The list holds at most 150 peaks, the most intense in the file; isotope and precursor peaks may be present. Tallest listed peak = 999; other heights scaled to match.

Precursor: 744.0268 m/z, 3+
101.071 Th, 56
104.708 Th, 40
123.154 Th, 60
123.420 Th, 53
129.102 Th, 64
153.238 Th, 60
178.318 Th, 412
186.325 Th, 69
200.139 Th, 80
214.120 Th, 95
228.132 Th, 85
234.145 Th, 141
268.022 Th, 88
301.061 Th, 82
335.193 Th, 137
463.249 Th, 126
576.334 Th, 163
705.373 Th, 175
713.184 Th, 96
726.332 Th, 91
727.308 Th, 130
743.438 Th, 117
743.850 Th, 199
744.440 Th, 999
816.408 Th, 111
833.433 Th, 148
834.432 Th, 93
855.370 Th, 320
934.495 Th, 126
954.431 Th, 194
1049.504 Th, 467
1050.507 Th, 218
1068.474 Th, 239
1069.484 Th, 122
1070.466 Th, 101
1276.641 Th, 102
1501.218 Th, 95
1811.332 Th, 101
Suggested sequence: VEEHTMQVNIDTQELQTSK (prob. 99%)
Modified residues: none
Monoisotopic mass: 2229.0583 Da
Precursor error: +0.1 ppm
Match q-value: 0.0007
Observed mass: 2229.059 Da
Order taken from the database: V1-M6, S18-K19
Interpreted peaks:
| m/z | ion |
|---|---|
| 101.071 | immonium Q |
| 129.102 | y1-H2O |
| 200.139 | QV-CO internal |
| 214.120 | VN internal |
| 228.132 | QV internal |
| 234.145 | y2 |
| 335.193 | y3 |
| 463.249 | y4 |
| 576.334 | y5 |
| 705.373 | y6 |
| 727.308 | b6 |
| 816.408 | y7-NH3 |
| 833.433 | y7 |
| 834.432 | y7 iso1 |
| 855.370 | b7 |
| 934.495 | y8 |
| 954.431 | b8 |
| 1049.504 | y9 |
| 1050.507 | y9 iso1 |
| 1068.474 | b9 |
| 1069.484 | b9 iso1 |
| 1276.641 | y11 |

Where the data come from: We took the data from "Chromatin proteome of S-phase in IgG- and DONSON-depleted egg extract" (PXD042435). Organism of origin: Xenopus laevis. Recorded for this sample: material: egg extract replicating chromatin; fraction: band 09. Digest: trypsin. These spectra were measured on Orbitrap Fusion Lumos.